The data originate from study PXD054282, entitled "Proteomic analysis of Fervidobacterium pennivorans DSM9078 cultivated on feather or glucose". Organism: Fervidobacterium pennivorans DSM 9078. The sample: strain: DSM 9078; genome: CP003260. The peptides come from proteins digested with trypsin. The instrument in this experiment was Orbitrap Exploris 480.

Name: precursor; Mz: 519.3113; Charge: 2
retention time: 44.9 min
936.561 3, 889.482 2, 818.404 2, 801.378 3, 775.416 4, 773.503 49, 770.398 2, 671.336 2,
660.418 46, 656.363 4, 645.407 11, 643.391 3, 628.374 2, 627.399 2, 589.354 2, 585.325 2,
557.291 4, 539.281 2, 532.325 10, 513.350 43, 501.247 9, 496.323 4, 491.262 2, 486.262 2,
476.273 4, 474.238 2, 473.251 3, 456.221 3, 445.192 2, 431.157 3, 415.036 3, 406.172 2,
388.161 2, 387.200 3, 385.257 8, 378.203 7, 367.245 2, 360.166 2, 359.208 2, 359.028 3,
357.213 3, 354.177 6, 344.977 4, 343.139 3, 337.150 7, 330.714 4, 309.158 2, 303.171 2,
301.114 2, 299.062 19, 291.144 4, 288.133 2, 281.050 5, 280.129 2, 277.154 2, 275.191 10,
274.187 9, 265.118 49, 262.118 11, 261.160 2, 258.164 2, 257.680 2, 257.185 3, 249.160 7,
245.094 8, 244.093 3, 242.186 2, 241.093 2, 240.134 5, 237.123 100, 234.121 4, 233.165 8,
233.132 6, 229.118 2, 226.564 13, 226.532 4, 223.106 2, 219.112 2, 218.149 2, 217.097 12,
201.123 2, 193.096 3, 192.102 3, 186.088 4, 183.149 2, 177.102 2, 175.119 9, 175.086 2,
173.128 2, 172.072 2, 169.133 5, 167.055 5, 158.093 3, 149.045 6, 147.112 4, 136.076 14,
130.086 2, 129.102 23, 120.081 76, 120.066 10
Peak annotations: 120.081: Imm-F | 129.102: y1-H2O | 130.086: y1-NH3 | 136.076: Imm-Y | 147.112: y1 | 233.165: IF-CO internal | 237.123: a2 | 249.160: YI-CO internal | 261.160: IF internal | 265.118: b2 | 277.154: YI internal | 330.714: y5(2+) | 367.245: PIR internal | 378.203: b3 | 496.323: y4-NH3 | 513.350: y4 | 643.391: y5-NH3 | 660.418: y5 | 773.503: y6 | 936.561: y7
Possible peptides: {"TYIFPIRK": "near certain"}
Modified residues: none; Calculated monoisotopic mass: 1036.6070 Da; Error: +1.1 ppm; Bond coverage: 5 of 7; Precursor neutral mass: 1036.608 Da